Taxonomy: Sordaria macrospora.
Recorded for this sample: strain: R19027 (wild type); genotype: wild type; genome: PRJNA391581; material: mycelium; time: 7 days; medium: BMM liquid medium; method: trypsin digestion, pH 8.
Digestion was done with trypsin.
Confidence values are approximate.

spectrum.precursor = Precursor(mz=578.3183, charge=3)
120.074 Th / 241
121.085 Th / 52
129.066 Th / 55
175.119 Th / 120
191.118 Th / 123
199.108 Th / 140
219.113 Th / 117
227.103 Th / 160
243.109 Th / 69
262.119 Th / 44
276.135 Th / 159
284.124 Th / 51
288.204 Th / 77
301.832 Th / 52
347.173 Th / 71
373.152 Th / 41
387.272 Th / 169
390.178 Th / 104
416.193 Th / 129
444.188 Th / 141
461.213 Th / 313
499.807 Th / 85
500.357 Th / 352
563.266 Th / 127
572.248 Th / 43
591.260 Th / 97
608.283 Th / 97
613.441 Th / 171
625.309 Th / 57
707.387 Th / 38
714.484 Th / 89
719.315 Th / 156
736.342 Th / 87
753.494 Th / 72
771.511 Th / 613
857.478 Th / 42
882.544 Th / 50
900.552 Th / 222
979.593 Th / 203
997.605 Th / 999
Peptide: FAGANFQPEGTLLVLR [0.99]
Modifications: none; Intensity explained: 85%; Backbone bonds with an ion: 14 of 15; Taxon: Sordaria macrospora; Precursor neutral mass: 1731.933 Da
Interpreted peaks: y9 (997.605), y7 (771.511), y4 (500.357), b5 (461.213), y8 (900.552), y9-H2O (979.593), y5 (613.441), y3 (387.272), internal PE (227.103), b3 (276.135), b7-NH3 (719.315), b5-NH3 (444.188), internal PE-CO (199.108), a2 (191.118), y1 (175.119), b2 (219.113), internal NFQ (390.178), b6 (608.283), b6-NH3 (591.260), y6 (714.484), b7 (736.342), y2 (288.204), y7-H2O (753.494), b4 (347.173), internal GAN (243.109), internal AG (129.066), internal PEG (284.124), y8-H2O (882.544), internal NF (262.119)